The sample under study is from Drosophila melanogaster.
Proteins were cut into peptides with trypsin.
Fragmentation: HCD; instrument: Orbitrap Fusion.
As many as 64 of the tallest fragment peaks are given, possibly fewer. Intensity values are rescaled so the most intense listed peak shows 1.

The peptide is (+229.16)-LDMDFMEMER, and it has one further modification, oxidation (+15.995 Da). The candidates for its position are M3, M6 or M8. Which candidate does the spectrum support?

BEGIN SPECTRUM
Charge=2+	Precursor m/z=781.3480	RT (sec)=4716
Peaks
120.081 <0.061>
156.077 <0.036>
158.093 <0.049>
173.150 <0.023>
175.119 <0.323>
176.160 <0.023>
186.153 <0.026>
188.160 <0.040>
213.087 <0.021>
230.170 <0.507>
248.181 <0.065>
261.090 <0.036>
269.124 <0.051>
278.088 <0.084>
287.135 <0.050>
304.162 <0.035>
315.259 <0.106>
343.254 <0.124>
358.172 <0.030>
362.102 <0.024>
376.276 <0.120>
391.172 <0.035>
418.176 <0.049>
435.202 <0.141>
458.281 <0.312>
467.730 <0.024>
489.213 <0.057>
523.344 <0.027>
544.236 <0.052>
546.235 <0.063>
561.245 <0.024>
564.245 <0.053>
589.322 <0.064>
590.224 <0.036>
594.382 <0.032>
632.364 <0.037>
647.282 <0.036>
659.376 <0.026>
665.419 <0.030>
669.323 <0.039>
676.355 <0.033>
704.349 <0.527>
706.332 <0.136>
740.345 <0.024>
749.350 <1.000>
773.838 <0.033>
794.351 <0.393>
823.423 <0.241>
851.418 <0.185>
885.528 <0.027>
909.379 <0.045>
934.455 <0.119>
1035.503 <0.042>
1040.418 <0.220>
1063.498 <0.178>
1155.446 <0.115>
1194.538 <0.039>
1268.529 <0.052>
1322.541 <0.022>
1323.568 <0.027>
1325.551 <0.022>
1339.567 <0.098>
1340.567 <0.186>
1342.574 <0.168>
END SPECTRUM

Supporting ion data: y3 at 435.202 and y4 at 564.245. Fit: M6, not M8. Modification at M6 explains b3 at 589.322, b4 at 704.349 and b5 at 851.418; modification at M3 does not. (+229.16)-LDMDFM(+15.99)EMER, modified at M6.

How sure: 99%
Peak annotations: 120.081 [Imm-F]; 158.093 [y1-NH3]; 175.119 [y1]; 230.170 [cleaved tag]; 287.135 [y2-NH3]; 304.162 [y2]; 315.259 [a1]; 343.254 [b1]; 362.102 [int(DMD)]; 418.176 [y3-NH3]; 435.202 [y3]; 458.281 [b2]; 546.235 [y4-H2O]; 564.245 [y4]; 589.322 [b3]; 647.282 [y5-CH4SO]; 676.355 [a4]; 704.349 [b4]; 749.350 [prec-CH4SO++]; 794.351 [y6-CH4SO]; 823.423 [a5]; 851.418 [b5]; 909.379 [y7-CH4SO]; 934.455 [b6-CH4SO]; 1040.418 [y8-CH4SO]; 1063.498 [b7-CH4SO]; 1155.446 [y9-CH4SO]; 1194.538 [b8-CH4SO]